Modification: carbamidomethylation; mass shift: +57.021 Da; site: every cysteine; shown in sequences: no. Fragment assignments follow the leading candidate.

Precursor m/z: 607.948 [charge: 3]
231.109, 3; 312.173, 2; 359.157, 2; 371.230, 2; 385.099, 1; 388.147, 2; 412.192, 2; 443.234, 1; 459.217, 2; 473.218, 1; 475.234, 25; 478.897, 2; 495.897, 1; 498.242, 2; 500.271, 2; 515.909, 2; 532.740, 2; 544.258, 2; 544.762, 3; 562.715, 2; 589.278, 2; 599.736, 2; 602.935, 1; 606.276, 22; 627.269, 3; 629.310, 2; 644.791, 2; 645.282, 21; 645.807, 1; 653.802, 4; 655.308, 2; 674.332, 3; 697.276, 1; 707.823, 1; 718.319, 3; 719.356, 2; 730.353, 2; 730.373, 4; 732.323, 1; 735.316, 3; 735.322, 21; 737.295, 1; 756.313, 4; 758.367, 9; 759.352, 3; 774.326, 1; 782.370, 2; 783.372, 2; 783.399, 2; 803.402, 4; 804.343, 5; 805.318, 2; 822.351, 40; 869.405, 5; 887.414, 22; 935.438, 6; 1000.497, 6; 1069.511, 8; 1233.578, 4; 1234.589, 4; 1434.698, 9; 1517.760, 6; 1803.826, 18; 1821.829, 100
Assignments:
ion	m/z
y2 +HR	312.173
y3 +Y	475.234
y4 +M	606.276
y5 +E	735.322
y6 +S	822.351
y7 +L	935.438
y8(2+) +E	532.740
y9(2+) +L	589.278
y10(2+) +E	653.802
y11 +K	1434.698
y12(2+) +E	782.370
b3 +(pyro)-QFE	388.147
b5 +KE	645.282
b6 +L	758.367
b7 +E	887.414
b8 +L	1000.497
b9(2+) +S	544.258
y5-H2O(2+)	359.157
y6-H2O	804.343
y6-NH3	805.318
y7-H2O(2+)	459.217
y10-H2O(2+)	644.791
b4-H2O	498.242
b5-H2O	627.269
b7-H2O	869.405
b9-H2O	1069.511
a2	231.109
a6	730.373
precursor	1821.829
int EKEL	500.271
b9(2+)+i	544.762
Peptide: (pyro)-QFEKELELSEMYHR (99%)
PTMs: cyclisation to pyroglutamate on the N-terminus
Chemical formula: C81H120N20O26S
Calculated mass: 1820.8403 Da
Residues whose order the peaks leave open: Q1-F2, H13-R14

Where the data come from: Digestion was done with trypsin.